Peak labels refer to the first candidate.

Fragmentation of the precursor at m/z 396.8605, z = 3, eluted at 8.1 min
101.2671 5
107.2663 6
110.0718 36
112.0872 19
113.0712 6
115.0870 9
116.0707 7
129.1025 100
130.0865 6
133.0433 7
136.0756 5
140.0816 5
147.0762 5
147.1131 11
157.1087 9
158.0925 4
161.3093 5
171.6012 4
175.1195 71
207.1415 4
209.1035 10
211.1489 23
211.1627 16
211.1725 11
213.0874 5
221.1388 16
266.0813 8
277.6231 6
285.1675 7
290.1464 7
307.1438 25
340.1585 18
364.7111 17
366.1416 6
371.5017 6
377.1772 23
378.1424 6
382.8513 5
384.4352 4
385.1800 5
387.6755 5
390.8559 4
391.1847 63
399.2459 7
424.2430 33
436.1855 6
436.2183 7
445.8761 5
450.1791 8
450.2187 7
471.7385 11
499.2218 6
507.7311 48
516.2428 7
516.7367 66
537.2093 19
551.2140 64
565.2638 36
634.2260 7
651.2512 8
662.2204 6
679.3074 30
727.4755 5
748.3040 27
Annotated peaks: 112.0872 [imm(R-NH3)] | 133.0433 [imm(C(cam))] | 157.1087 [y1-H2O] | 158.0925 [y1-NH3] | 175.1195 [y1] | 221.1388 [b3(2+)] | 285.1675 [b2] | 290.1464 [y2] | 366.1416 [y6-NH3(2+)] | 390.8559 [p-H2O(3+)] | 391.1847 [p-NH3(3+)] | 424.2430 [b3-NH3] | 450.1791 [y3] | 450.2187 [b7(2+)] | 499.2218 [b8-NH3(2+)] | 507.7311 [b8(2+)] | 516.7367 [y8(2+)] | 537.2093 [y4] | 634.2260 [y5-NH3] | 651.2512 [y5] | 748.3040 [y6]
Leading candidate: RQRPNSC[+57.0215]DR
Est. probability: 0.99
Elemental formula: C44H77N21O16S; Theoretical neutral mass: 1187.5578 Da; Mass error: +1.6 ppm; Share of listed intensity explained: 43%; Protein match: Late cornified envelope protein 3D (LCE3D, Q9BYE3); Neutral mass: 1187.560 Da

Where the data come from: The sample was taken from Homo sapiens. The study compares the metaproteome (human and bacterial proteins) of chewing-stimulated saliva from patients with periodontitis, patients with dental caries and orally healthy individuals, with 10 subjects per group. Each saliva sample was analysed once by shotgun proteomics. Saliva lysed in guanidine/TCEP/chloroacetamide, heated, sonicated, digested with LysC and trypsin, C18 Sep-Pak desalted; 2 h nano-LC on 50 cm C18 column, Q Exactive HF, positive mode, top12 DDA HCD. Experimental condition: material: stimulated saliva; extract: LysC and trypsin digest; method: nano-LC C18 reversed phase, Q Exactive HF, top12 DDA HCD. For digestion, trypsin was used. Fragmentation type: HCD.